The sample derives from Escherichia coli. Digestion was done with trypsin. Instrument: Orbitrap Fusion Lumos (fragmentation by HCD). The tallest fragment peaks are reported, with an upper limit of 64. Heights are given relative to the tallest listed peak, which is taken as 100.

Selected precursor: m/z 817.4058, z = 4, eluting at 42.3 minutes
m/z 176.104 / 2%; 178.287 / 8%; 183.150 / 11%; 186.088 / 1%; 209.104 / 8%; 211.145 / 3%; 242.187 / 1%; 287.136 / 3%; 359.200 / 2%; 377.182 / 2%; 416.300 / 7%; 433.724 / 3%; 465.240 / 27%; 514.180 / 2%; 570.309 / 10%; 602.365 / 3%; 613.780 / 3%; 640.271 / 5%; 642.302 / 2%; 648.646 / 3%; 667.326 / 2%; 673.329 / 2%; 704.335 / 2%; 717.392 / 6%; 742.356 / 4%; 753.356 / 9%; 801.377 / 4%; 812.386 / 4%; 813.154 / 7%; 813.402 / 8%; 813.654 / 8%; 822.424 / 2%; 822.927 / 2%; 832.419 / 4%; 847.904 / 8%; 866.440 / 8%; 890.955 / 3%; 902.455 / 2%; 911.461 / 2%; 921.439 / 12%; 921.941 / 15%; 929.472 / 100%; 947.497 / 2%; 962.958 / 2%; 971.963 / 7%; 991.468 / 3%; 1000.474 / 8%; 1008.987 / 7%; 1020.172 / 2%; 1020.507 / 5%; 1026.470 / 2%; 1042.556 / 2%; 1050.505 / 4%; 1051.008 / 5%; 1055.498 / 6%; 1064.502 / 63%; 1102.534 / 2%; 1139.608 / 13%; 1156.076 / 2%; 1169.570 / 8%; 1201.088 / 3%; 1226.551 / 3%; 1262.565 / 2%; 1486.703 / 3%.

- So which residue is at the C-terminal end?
  The residue is lysine (K).

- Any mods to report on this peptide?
  Yes, it bears carbamidomethylation on C9.

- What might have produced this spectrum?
  HATNSELLC(cam)EAFLHAFTGQPLPDDADLRK (99%)

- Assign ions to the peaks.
  183.150 int PL-CO
186.088 int GQ
209.104 b2
211.145 int PL
287.136 int ATN
359.200 y6^2+
377.182 b7^2+
416.300 y3
433.724 b8^2+
465.240 y8^2+
514.180 int PDDAD
570.309 y10^2+
602.365 y5
613.780 b11^2+
640.271 b6
717.392 y6
742.356 b20^3+
753.356 b7
812.386 b14^2+
813.154 parent-NH3^4+
813.402 parent-NH3^4+ M+1
813.654 parent-NH3^4+ M+2
822.424 y15^2+
822.927 y15^2+ M+1
832.419 y7
847.904 b15^2+
866.440 b8
890.955 y16^2+
911.461 y8-H2O
921.439 b16^2+
921.941 b16^2+ M+1
929.472 y8
947.497 y17^2+
962.958 b17-H2O^2+
971.963 b17^2+
991.468 b18-H2O^2+
1000.474 b18^2+
1020.172 y27^3+
1020.507 y27^3+ M+1
1026.470 b9
1042.556 y9
1055.498 b19-H2O^2+
1064.502 b19^2+
1139.608 y10
1169.570 b21^2+
1201.088 y21^2+
1226.551 b11
1486.703 b13

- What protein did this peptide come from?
  Met repressor (metJ, P0A8U8), residues 51 to 79.

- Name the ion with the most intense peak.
  At m/z 929.472 the ion is y8, which denotes the last 8 residues (PDDADLRK), charge 1+.